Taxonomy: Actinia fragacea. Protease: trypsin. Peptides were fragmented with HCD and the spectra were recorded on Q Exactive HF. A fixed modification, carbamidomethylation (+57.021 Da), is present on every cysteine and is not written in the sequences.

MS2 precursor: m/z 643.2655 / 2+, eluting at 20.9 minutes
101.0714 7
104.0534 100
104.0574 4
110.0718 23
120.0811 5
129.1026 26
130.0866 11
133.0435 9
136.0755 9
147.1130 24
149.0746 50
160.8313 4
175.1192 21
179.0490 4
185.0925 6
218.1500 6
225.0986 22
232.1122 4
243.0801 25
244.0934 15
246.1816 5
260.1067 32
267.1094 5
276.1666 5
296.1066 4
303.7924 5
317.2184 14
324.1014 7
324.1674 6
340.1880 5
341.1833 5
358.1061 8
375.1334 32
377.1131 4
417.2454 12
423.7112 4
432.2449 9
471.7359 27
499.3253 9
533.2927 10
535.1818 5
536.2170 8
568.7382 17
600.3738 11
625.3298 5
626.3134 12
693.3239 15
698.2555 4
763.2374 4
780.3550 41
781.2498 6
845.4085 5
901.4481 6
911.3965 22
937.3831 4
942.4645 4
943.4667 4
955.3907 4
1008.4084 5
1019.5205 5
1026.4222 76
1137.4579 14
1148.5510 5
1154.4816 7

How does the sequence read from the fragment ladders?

Precursor: m/z 643.2655; charge: 2+; neutral mass: 1284.516 Da.

With water plus a proton (19.018) as the starting point, the y ladder from the C-terminus reads:
y1 147.1130: +128.0952 = K
y2 246.1816: +99.0686 = V
y3 317.2184: +71.0368 = A
y4 432.2449: +115.0265 = D
y5 533.2927: +101.0478 = T
y6 693.3239: +160.0312 = C(+57.02)
y7 780.3550: +87.0311 = S
y8 911.3965: +131.0415 = M
y9 1026.4222: +115.0257 = D
y10 1154.4816: +128.0594 = Q
MH+ exceeds the last y ion by 131.04, corresponding to M

Reading the b ions from the N-terminus, with a proton (1.007) as the start:
b2 260.1067: +259.0994 = possibly C(+57.02) + V, or M + Q
b3 375.1334: +115.0267 = D

The peptide assignment is MQDMSCTDAVK, for which the calculated mass is 1284.515 Da.

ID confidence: 99%
Interpreted peaks:
- 101.07: Imm-Q
- 104.05: Imm-M
- 129.10: y1-H2O+
- 130.09: y1-NH3+
- 133.04: Imm-C(cam)
- 147.11: y1+
- 232.11: a2+
- 243.08: b2-NH3+
- 244.09: QD internal
- 246.18: y2+
- 260.11: b2+
- 317.22: y3+
- 358.11: b3-NH3+
- 375.13: b3+
- 377.11: CTD internal
- 432.24: y4+
- 533.29: y5+
- 568.74: y10-H2O++
- 693.32: y6+
- 780.36: y7+
- 911.40: y8+
- 1008.41: y9-H2O+
- 1026.42: y9+
- 1137.46: y10-NH3+
- 1154.48: y10+